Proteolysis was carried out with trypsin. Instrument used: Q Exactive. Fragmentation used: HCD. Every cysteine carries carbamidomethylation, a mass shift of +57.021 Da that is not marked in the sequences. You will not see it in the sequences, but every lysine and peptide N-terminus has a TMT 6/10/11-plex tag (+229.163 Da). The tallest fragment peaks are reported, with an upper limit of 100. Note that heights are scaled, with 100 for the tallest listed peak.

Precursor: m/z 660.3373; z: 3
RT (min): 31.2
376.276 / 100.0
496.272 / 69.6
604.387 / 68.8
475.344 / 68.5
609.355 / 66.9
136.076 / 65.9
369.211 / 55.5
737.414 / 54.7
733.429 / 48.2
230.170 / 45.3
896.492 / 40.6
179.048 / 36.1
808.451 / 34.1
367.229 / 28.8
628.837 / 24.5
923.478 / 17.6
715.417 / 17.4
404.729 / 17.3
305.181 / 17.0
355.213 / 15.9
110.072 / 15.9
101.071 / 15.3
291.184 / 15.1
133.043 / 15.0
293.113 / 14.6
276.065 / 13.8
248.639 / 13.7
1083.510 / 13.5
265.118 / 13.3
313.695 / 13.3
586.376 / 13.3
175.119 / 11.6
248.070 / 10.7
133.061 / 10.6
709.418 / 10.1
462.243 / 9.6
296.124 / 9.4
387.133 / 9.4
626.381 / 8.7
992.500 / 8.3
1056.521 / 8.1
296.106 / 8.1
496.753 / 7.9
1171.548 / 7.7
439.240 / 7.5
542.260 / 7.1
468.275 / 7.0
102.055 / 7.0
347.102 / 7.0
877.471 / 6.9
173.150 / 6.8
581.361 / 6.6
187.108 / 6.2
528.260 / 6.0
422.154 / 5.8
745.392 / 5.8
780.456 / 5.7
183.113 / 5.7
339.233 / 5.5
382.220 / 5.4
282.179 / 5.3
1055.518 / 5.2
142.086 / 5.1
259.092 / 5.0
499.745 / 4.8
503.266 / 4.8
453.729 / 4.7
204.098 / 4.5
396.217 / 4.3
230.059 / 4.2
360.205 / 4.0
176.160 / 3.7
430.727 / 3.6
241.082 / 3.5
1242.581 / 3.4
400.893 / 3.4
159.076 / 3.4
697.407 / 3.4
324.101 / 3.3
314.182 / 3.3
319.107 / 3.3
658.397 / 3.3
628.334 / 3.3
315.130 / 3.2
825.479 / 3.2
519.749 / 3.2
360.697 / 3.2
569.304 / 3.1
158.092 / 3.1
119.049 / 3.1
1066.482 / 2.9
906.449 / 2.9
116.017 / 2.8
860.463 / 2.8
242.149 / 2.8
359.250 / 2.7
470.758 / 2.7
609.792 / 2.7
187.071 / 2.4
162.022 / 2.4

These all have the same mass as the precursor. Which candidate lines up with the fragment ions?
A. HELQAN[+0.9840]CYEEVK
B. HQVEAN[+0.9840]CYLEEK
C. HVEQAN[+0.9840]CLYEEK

HELQAN[+0.9840]CYEEVK, labeled A. Looking at matched b and y ions, we get 21 for A, 2 for B and 2 for C.

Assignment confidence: 0.99
Fragment assignments:
y1 376.28
y2 475.34
y3 604.39
y4 733.43
y5 896.49
y6 1056.52
y7 1171.55
y8 1242.58
b1 367.23
b2 496.27
b2^2 248.64
b3 609.36
b3^2 305.18
b4 737.41
b4^2 369.21
b5 808.45
b5^2 404.73
b6 923.48
b6^2 462.24
b7 1083.51
b7^2 542.26
y1-17 359.25
y3-18 586.38
y4-18 715.42
b4-18^2 360.21
b4-17^2 360.70
b5-17^2 396.22
b6-17 906.45
b6-17^2 453.73
b7-17 1066.48
a1 339.23
a2 468.28
a3 581.36
a4 709.42
a5 780.46
a7 1055.52
int(AN[+0.9840]-28) 159.08
int(AN[+0.9840]) 187.07
int(EE-18) 241.08
int(LQ) 242.15
int(N[+0.9840]C-28) 248.07
int(EE) 259.09
int(YE-28) 265.12
int(N[+0.9840]C) 276.07
int(YE) 293.11
int(CY-28) 296.11
int(QAN[+0.9840]) 315.13
int(CY) 324.10
int(AN[+0.9840]C) 347.10
int(YEE) 422.15
imm(Q) 101.07
imm(E) 102.06
imm(H) 110.07
imm(C(cam)) 133.04
imm(Y) 136.08
tag ion 230.17